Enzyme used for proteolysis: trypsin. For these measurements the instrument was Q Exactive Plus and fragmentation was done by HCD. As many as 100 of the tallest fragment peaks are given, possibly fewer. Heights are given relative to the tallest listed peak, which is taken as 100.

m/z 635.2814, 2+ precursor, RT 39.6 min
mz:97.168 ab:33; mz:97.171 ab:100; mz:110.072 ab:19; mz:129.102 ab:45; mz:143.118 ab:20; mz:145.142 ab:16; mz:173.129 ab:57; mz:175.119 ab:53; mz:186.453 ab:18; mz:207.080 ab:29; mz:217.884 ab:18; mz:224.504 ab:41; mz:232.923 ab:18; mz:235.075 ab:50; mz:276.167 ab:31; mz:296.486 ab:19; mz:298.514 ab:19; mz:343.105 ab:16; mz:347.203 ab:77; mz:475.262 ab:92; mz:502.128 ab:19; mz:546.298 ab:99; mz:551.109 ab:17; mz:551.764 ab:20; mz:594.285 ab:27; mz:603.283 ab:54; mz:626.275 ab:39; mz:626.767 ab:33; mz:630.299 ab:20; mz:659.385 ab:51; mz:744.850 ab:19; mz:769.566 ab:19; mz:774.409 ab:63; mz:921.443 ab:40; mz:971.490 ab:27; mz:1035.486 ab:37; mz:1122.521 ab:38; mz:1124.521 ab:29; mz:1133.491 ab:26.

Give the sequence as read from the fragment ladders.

The precursor is at m/z 635.2814, its charge is 2+, and its neutral mass is 1268.548 Da.

Starting from water plus a proton (19.018), the y series reads from the C-terminus:
y1 175.119: +156.101 = R
y2 276.167: +101.048 = T
y3 347.203: +71.036 = A
y4 475.262: +128.059 = Q
y5 546.298: +71.036 = A
y6 659.385: +113.087 = L/I
y7 774.409: +115.024 = D
y8 921.443: +147.034 = M(+15.99)
y9 1035.486: +114.043 = N
y10 1122.521: +87.035 = S
MH+ minus the last y ion: 147.03 = M(+15.99)

The peptide in the match is M(+15.99)SNM(+15.99)DLAQATR, at 1268.549 Da by calculation. Note that the steps do not separate L from I.

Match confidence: confident, 99%
Annotation:
- y1, 175.12
- a2, 207.08
- b2, 235.08
- y2, 276.17
- y3, 347.20
- y4, 475.26
- y5, 546.30
- precursor-CH4SO++, 603.28
- precursor-H2O++, 626.28
- precursor-NH3++, 626.77
- y6, 659.39
- y7, 774.41
- y8, 921.44
- y9-CH4SO, 971.49
- y9, 1035.49
- y10, 1122.52